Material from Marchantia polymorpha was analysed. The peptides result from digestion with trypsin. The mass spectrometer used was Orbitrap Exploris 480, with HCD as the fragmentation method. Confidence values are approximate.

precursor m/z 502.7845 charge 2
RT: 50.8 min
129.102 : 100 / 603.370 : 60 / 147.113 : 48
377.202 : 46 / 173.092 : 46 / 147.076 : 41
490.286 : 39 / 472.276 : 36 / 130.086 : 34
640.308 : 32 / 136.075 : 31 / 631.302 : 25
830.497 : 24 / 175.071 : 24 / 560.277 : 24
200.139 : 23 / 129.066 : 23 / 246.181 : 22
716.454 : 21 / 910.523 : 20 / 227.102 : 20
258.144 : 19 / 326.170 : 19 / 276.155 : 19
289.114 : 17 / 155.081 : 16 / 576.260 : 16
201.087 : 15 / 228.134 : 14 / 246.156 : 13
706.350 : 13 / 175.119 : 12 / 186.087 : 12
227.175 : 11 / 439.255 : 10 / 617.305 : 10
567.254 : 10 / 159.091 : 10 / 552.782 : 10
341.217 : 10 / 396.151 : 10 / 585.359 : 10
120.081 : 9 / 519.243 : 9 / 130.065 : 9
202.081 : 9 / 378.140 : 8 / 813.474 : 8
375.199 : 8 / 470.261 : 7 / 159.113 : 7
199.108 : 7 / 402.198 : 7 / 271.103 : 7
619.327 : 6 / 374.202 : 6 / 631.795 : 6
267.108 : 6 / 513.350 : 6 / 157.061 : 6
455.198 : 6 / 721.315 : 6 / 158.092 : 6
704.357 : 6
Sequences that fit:
1. SSNILLTEK (0.99)
Modifications: none
Elemental formula: C43H77N11O16
Monoisotopic mass: 1003.5550 Da
Error: -0.5 ppm
Backbone bonds with an ion: 7 of 8
Organism: Marchantia polymorpha
Measured neutral mass: 1003.554 Da
Order not fixed by the main ion series: none
Peak assignments: {"129.102": "y1-H2O+", "130.086": "y1-NH3+", "147.076": "a2+", "147.113": "y1+", "157.061": "b2-H2O+", "175.071": "b2+", "258.144": "y2-H2O+", "271.103": "b3-H2O+", "276.155": "y2+", "289.114": "b3+", "341.217": "internal NIL", "374.202": "a4+", "377.202": "y3+", "402.198": "b4+", "472.276": "y4-H2O+", "490.286": "y4+", "585.359": "y5-H2O+", "603.370": "y5+", "716.454": "y6+", "813.474": "y7-NH3+", "830.497": "y7+"}